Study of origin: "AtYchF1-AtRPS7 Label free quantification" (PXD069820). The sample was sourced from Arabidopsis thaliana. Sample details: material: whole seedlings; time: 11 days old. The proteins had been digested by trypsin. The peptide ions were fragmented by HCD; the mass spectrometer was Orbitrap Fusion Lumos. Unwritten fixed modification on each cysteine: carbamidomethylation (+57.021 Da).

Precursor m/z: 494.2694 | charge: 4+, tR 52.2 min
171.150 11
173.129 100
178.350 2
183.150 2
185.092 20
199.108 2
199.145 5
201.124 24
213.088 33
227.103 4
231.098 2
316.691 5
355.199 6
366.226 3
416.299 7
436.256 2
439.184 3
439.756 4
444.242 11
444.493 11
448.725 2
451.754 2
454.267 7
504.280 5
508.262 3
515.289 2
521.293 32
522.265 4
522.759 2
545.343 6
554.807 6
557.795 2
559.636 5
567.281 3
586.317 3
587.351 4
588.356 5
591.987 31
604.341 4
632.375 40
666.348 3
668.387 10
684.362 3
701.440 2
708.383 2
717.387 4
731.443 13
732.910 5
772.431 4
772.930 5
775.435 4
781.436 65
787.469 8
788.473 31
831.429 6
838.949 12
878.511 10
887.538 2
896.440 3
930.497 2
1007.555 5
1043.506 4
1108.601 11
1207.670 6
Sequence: SLPDPEKVTEFVSELRK (confidence 99%)
Mods: none
Molecular formula: C88H144N22O29
Calculated monoisotopic mass: 1973.0470 Da
Precursor mass error: +0.8 ppm
Matched intensity: 81%
Cleavages seen: 13 of 16
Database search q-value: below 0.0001
Precursor neutral mass: 1973.048 Da
Order taken from the database: S1-L2, L15-K17
Labelled peaks: 173.129 = a2; 185.092 = internal-PD-CO; 199.108 = internal-PE-CO; 201.124 = b2; 213.088 = internal-PD; 227.103 = internal-PE; 231.098 = internal-TE; 316.691 = y5²⁺; 355.199 = internal-PEK; 366.226 = y6²⁺; 416.299 = y3; 439.184 = internal-PDPE; 439.756 = y7²⁺; 444.242 = y15⁴⁺; 444.493 = y15⁴⁺ M+1; 454.267 = internal-PEKV; 504.280 = y8²⁺; 521.293 = y13³⁺; 545.343 = y4; 554.807 = y9²⁺; 559.636 = y14³⁺; 567.281 = internal-PDPEK; 591.987 = y15³⁺; 604.341 = y10²⁺; 632.375 = y5; 666.348 = internal-PDPEKV; 668.387 = y11²⁺; 684.362 = internal-PEKVTE; 731.443 = y6; 732.910 = y12²⁺; 772.431 = y13-H2O²⁺; 772.930 = y13-NH3²⁺; 781.436 = y13²⁺; 838.949 = y14²⁺; 878.511 = y7; 1007.555 = y8; 1108.601 = y9; 1207.670 = y10